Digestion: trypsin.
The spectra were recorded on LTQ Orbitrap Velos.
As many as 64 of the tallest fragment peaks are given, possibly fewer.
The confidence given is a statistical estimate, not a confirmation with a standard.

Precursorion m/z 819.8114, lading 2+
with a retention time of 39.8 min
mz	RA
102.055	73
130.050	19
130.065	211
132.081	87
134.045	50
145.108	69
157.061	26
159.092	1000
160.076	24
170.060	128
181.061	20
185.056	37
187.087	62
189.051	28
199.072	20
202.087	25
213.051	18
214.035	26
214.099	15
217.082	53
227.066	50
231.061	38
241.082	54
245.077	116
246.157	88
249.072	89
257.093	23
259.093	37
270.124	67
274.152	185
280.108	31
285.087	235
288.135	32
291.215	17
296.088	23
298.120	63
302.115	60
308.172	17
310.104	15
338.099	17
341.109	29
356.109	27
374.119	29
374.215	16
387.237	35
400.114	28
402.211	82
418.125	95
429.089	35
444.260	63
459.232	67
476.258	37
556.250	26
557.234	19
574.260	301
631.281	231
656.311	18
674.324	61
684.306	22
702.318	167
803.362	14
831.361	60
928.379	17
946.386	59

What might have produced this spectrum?
[iTRAQ4plex]-EQGDGAEDEEWDD (0.99)

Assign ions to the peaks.
102.055  imm(E)
134.045  y1
145.108  whole tag
159.092  imm(W)
217.082  internal ED-CO
227.066  internal ED-H2O
231.061  y2-H2O
241.082  internal EE-H2O
245.077  internal ED
246.157  a1
249.072  y2
259.093  internal EE
274.152  b1
302.115  internal WD
356.109  internal EDE-H2O
374.119  internal EDE
374.215  a2
402.211  b2
459.232  b3
556.250  b4-H2O
557.234  b4-NH3
574.260  b4
631.281  b5
674.324  a6
684.306  b6-H2O
702.318  b6
803.362  a7
831.361  b7
928.379  b8-H2O
946.386  b8

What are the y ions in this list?
y1 and y2.

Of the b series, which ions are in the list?
b1, b2, b3, b4, b5, b6, b7 and b8.

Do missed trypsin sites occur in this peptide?
No missed sites.